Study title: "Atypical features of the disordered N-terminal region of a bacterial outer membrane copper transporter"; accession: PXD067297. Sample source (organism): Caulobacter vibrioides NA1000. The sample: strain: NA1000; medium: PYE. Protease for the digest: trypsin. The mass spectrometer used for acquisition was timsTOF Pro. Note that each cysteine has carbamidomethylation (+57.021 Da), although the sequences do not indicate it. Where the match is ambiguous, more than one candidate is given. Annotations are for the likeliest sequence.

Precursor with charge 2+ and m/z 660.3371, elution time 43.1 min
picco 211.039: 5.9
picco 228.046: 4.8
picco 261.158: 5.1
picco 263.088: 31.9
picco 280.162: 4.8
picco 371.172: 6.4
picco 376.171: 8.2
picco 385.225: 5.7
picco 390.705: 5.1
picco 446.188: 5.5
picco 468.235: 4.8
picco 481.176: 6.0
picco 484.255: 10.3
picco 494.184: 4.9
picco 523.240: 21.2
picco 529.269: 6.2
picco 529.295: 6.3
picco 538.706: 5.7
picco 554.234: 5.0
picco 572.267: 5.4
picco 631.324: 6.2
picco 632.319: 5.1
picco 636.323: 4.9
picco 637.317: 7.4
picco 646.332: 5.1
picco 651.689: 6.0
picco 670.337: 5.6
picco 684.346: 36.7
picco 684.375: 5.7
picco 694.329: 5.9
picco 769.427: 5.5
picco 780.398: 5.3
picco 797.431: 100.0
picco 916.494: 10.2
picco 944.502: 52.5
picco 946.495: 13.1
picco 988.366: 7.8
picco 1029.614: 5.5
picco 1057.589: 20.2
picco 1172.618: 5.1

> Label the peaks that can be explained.
263.088 is y2; 376.171 is y3; 523.240 is y4; 636.323 is y5; 684.346 is b6; 797.431 is b7; 944.502 is b8; 1057.589 is b9; 529.295 is b9^2; 1172.618 is b10; 554.234 is b5-NH3; 780.398 is b7-NH3; 390.705 is b7-NH3^2; 261.158 is internal-IF; 371.172 is internal-PCI; 484.255 is internal-PCII; 631.324 is internal-PCIIF

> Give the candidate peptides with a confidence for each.
KNAPCIIFIDE [confident, 99%]

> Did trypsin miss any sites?
1, C-terminal to K1.

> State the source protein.
ATP-dependent zinc metalloprotease FtsH (ftsH, B8H444), residues 241 to 251.

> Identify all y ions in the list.
y2, y3, y4 and y5.